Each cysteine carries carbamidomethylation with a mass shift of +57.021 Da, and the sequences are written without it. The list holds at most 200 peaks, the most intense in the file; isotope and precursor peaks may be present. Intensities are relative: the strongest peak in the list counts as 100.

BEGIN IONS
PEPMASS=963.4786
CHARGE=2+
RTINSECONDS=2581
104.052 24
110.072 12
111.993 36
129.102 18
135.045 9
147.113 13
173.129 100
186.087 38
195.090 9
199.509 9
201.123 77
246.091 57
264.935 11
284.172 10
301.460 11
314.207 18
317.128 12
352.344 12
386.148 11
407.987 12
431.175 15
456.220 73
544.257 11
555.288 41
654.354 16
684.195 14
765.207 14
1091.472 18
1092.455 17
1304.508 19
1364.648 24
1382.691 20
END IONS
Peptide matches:
#1 MNANIGTDGADVLVVN(deam)GHK	0.90
PTMs: deamidation on N16
Calculated monoisotopic mass: 1924.9313 Da
Precursor mass error: +5.9 ppm
Intensity explained: 41%
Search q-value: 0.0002
Neutral mass: 1924.943 Da
Identified fragments: 147.113 y1, 284.172 y2, 456.220 y4, 555.288 y5, 654.354 y6, 1382.691 y14, 246.091 b2, 317.128 b3, 431.175 b4, 544.257 b5, 129.102 y1-18, 104.052 M immonium, 110.072 H immonium

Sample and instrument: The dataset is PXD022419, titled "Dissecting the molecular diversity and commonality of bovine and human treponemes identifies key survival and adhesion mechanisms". Conditions of this sample: organism: Treponema pedis; material: cell pellet. The digestion used trypsin. Note that the instrument was Q Exactive.